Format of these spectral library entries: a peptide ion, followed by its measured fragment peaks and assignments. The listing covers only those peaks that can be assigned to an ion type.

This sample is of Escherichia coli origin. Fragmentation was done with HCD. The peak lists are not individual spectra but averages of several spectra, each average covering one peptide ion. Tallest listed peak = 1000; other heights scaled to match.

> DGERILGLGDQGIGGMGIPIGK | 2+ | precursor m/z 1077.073
- (186.124,45) = y2-H2O+
- (199.181,120) = int IL-CO
- (204.135,223) = y2+
- (227.175,84) = int IL
- (317.218,38) = y3+
- (341.220,38) = int LGLG
- (396.259,41) = y4-H2O+
- (414.271,1000) = y4+
- (571.290,47) = b5+
- (584.376,46) = y6+
- (726.392,30) = y16-H2O++
- (735.388,41) = y16++
- (735.887,43) = y16++ iso1
- (772.433,52) = y8+
- (791.935,38) = y17++
- (829.463,261) = y9+
- (942.537,46) = y10+
- (999.569,134) = y11+
- (1000.559,63) = y11+ iso1
- (1110.594,39) = y12-NH3+
- (1127.621,65) = y12+
- (1242.645,52) = y13+
- (1299.676,157) = y14+
- (1469.783,96) = y16+
Confidence: 99%

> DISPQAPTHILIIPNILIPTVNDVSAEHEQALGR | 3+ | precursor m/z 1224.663
- (345.225,15) = y3+
- (416.262,19) = y4+
- (527.244,35) = int PTVND
- (544.322,34) = y5+
- (598.805,19) = y11++
- (612.299,30) = b6+
- (626.315,14) = int PTVNDV
- (643.859,58) = b12++
- (673.363,27) = y6+
- (675.421,24) = int PTHILI
- (713.341,24) = y13++
- (748.932,26) = b14++
- (762.872,22) = y14++
- (805.950,95) = b15++
- (852.919,25) = y16-H2O++
- (853.411,40) = y16-NH3++
- (861.924,373) = y16++
- (918.467,59) = y17++
- (939.466,34) = y8+
- (947.458,26) = b9+
- (1010.502,39) = y9+
- (1060.545,57) = b10+
- (1097.534,110) = y10+
- (1137.100,26) = y21++
- (1173.628,77) = b11+
- (1196.604,77) = y11+
- (1286.713,202) = b12+
- (1311.630,47) = y12+
- (1382.779,15) = b13-NH3+
- (1399.797,629) = b13+
- (1425.673,127) = y13+
- (1524.740,33) = y14+
- (1610.893,38) = b15+
- (1625.789,42) = y15+
- (1704.835,39) = y16-H2O+
- (1705.825,70) = y16-NH3+
- (1722.845,1000) = y16+
- (1835.932,79) = y17+
- (1950.140,162) = b18+
- (2273.200,24) = y21+
Confidence: 99%

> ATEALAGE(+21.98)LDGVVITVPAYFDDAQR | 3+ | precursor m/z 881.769
- (101.071,79) = immonium Q
- (102.055,67) = immonium E
- (120.081,105) = immonium F
- (136.076,354) = immonium Y
- (141.102,145) = int PA-CO
- (145.098,70) = a2+
- (155.082,124) = b2-H2O+
- (169.098,223) = int PA
- (173.092,125) = b2+
- (175.119,293) = y1+
- (197.129,119) = int VP
- (201.087,66) = int EA
- (215.140,75) = int IT
- (284.124,180) = b3-H2O+
- (302.134,160) = b3+
- (332.161,98) = int PAY
- (373.172,138) = b4+
- (374.215,364) = y3+
- (489.242,307) = y4+
- (604.271,101) = y5+
- (751.336,163) = y6+
- (914.400,197) = y7+
- (985.439,166) = y8+
- (993.448,127) = b10+
- (1044.011,98) = y19++
- (1050.471,163) = b11+
- (1079.528,91) = y20++
- (1082.491,1000) = y9+
- (1121.547,139) = a12+
- (1149.542,291) = b12+
- (1220.612,145) = a13+
- (1248.611,210) = b13+
- (1282.612,100) = y11+
- (1444.731,134) = b15-H2O+
Confidence: 99%